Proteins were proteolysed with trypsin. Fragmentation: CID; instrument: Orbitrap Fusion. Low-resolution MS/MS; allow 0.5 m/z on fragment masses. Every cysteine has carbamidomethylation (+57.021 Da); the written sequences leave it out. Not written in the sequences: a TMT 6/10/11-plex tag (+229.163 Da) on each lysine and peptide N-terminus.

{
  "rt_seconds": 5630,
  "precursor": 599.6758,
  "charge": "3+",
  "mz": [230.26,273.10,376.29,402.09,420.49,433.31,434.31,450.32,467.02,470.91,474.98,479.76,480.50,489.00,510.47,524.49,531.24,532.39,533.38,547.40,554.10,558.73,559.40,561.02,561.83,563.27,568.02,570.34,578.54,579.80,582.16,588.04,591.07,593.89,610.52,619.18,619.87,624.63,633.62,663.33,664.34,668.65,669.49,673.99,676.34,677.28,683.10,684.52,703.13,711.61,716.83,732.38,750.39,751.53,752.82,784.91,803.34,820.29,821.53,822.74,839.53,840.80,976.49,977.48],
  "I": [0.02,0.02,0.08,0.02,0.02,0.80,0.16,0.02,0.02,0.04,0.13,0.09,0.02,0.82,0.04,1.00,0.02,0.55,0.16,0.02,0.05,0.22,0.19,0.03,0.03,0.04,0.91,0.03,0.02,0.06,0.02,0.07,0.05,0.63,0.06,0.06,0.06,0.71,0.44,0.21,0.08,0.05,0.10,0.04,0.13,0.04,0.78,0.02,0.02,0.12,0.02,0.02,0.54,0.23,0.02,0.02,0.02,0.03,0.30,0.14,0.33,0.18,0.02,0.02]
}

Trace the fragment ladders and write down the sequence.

In neutral form, the 3+ precursor at m/z 599.6758 has a mass of 1796.006 Da.

The y ions, taken from the C-terminus, build up from water plus a proton (19.018):
y1 376.29: +357.27 = K(+229.16)
y2 433.31: +57.02 = G
y3 532.39: +99.08 = V
y4 663.33: +130.94 = M
y5 750.39: +87.06 = S
y6 821.53: +71.14 = A
Spacing between the final y ion and MH+: 975.48 = a gap (residues unknown)

b ions, from the N-terminus, starting at a proton (1.007):
b 563.27: +562.26 = a gap that may be F + W, or M(+15.99) + W, after taking off the terminal +229.16 (this step gives no order)
b 676.34: +113.07 = L/I
b 839.53: +163.19 = Y

The complement of y 821.53 lies 136.96 from b 839.53: H

Reading, N- to C-terminus: <gap 562.26>LYHASMVGK (unresolved stretches are given as masses). Leu and Ile weigh the same, so both are written L.

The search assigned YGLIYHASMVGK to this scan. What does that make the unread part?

Gap 562.26 -> [+229.1629]-YGL (562.332)
Its calculated mass is 1796.006 Da, and the precursor gives 1796.006.

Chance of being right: 0.99
Explained peaks: 376.29 (y1 +K); 433.31 (y2 +G); 532.39 (y3 +V); 663.33 (y4 +M); 750.39 (y5 +S); 821.53 (y6 +A); 563.27 (b3 +YGL); 676.34 (b4 +I); 839.53 (b5 +Y); 489.00 (b6++ +H); 524.49 (b7++ +A); 568.02 (b8++ +S); 633.62 (b9++ +M); 683.10 (b10++ +V); 711.61 (b11++ +G); 732.38 (y5-H2O); 470.91 (y7-H2O++); 558.73 (b8-H2O++); 673.99 (b10-H2O++); 479.76 (y7++ or b6-H2O++); 593.89 (parent-H2O+++); 434.31 (y2 iso1); 533.38 (y3 iso1); 664.34 (y4 iso1); 677.28 (b4 iso1); 751.53 (y5 iso1)